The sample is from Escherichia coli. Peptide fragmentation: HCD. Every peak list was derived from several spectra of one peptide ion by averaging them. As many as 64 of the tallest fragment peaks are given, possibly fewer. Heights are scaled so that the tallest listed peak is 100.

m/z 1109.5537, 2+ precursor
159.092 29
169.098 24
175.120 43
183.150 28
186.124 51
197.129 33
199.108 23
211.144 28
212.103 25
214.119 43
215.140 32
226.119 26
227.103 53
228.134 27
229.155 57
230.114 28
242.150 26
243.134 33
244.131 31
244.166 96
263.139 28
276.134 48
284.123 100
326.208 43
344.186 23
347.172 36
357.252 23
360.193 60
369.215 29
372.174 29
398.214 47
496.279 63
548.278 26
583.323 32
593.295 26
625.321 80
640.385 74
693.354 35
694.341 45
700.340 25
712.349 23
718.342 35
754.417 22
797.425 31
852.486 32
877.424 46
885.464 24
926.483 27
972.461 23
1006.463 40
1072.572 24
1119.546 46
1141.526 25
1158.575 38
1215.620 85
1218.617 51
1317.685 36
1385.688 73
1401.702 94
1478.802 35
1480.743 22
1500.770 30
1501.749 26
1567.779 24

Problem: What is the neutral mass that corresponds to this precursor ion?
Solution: 2217.093 Da, from (m/z − 1.00728) × 2.

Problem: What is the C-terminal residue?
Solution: Lysine (K)

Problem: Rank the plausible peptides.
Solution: AFGALEEVWGSSVMNPWLPK - firm, 99%

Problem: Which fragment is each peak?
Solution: 244.166 -> y2+ +PK, 357.252 -> y3+ +L, 640.385 -> y5+ +PW, 885.464 -> y7+ +MN, 1215.620 -> y11+, 1401.702 -> y12+ +W, 1500.770 -> y13+ +V, 276.134 -> b3+ +AFG, 347.172 -> b4+ +A, 718.342 -> b7+ +LEE, 242.150 -> internal-GAL, 372.174 -> internal-LEE, 159.092 -> W immonium, 1501.749 -> y13+ M+1

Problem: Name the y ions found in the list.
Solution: y2, y3, y5, y7, y11, y12 and y13.

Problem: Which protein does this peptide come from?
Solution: Molybdenum import ATP-binding protein ModC (modC, P09833), residues 209 to 228.